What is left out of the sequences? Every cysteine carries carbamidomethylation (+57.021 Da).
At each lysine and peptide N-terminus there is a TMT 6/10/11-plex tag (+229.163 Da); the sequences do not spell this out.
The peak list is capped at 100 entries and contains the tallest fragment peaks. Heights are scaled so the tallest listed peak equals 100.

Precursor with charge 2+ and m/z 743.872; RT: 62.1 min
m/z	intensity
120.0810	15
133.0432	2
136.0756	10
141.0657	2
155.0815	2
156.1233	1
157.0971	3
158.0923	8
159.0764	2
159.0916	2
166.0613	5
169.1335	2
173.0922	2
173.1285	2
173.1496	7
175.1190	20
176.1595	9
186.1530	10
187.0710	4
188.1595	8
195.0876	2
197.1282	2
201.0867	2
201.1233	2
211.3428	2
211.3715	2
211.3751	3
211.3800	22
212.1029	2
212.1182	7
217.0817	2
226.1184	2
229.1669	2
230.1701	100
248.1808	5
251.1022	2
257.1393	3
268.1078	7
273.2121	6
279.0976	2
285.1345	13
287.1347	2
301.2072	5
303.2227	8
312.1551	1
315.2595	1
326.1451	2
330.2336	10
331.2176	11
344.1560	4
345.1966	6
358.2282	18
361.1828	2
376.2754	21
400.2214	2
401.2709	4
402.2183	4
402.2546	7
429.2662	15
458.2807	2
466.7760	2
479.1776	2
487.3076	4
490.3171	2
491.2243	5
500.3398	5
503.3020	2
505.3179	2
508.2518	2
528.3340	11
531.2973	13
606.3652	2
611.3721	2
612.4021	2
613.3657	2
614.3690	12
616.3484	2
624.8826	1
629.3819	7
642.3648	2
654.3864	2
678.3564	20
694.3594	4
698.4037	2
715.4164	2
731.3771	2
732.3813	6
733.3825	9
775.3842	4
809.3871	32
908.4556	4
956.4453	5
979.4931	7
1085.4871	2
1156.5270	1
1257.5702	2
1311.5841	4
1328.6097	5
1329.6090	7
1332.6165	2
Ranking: {"TAEYDVAFGER": 0.99}
Chemical formula: C63[13C]4H100N15[15N]O22; Calculated mass: 1485.7303 Da; Cleavages seen: 9 of 10; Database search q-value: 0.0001; Protein: Collagen alpha-1(VI) chain (Col6a1, Q04857); Neutral mass: 1485.729 Da
Fragment assignments:
* 120.0810 = imm(F)
* 136.0756 = imm(Y)
* 158.0923 = y1-NH3
* 175.1190 = y1
* 230.1701 = tag ion
* 287.1347 = y2-NH3
* 303.2227 = a1
* 331.2176 = b1
* 344.1560 = y3-NH3
* 361.1828 = y3
* 402.2546 = b2
* 479.1776 = internal-AEYD
* 491.2243 = y4-NH3
* 503.3020 = a3
* 508.2518 = y4
* 531.2973 = b3
* 678.3564 = y6
* 694.3594 = b4
* 809.3871 = b5
* 908.4556 = b6
* 956.4453 = y8
* 979.4931 = b7
* 1085.4871 = y9
* 1156.5270 = y10

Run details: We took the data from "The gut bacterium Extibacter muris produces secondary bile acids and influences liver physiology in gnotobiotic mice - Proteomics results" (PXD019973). Sample source (organism): Mus musculus. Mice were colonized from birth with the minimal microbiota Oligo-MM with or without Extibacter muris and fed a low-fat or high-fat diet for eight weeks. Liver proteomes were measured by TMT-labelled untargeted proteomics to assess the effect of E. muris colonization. Sample conditions: material: liver. Protease for the digest: trypsin. The peptides were measured on Q Exactive HF.